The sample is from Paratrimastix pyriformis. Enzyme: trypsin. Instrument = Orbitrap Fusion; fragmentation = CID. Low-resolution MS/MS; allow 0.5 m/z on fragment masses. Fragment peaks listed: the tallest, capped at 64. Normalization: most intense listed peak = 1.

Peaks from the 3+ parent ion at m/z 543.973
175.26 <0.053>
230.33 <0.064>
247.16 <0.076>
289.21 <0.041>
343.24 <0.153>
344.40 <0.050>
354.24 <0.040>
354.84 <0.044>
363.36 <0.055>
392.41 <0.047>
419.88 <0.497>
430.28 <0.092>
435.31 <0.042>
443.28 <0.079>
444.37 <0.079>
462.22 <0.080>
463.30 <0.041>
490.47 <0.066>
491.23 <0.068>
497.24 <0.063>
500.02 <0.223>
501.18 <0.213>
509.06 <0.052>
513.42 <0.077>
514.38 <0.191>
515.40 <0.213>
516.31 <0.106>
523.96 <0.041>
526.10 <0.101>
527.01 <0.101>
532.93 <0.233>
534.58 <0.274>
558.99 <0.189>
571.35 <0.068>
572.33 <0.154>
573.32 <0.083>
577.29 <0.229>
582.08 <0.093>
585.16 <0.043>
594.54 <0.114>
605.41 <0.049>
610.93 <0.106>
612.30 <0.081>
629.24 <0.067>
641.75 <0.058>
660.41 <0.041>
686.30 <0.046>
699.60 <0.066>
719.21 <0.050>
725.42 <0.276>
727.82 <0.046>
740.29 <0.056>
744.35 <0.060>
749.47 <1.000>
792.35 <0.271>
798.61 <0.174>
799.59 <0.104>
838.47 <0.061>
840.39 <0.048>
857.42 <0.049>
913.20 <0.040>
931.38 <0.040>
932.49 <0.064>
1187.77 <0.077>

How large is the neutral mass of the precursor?
Evaluating 3 × (m/z − 1.00728) gives 1628.897 Da.

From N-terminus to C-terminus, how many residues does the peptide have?
Number of residues: 13.

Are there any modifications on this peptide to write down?
Yes, the peptide bears a TMT 6/10/11-plex tag on the N-terminus.

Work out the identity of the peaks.
443.28 y4
514.38 y5 +A
629.24 y6 +D
792.35 y7 +Y
343.24 b1 +[TMT6plex]-L
612.30 b4 +PAT
725.42 b5 +L
838.47 b6 +L
419.88 b6^2
558.99 b8^2 +YD
1187.77 b9 +A
594.54 b9^2
749.47 b12^2 +PNV
497.24 y5-17

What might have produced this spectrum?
{"[TMT6plex]-LPATLLYDAPNVN": "99%"}

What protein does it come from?
Narbonolide/10-deoxymethynolide synthase PikA1 (PAPYR_8948, A0ABQ8U9J5), residues 5108 to 5120.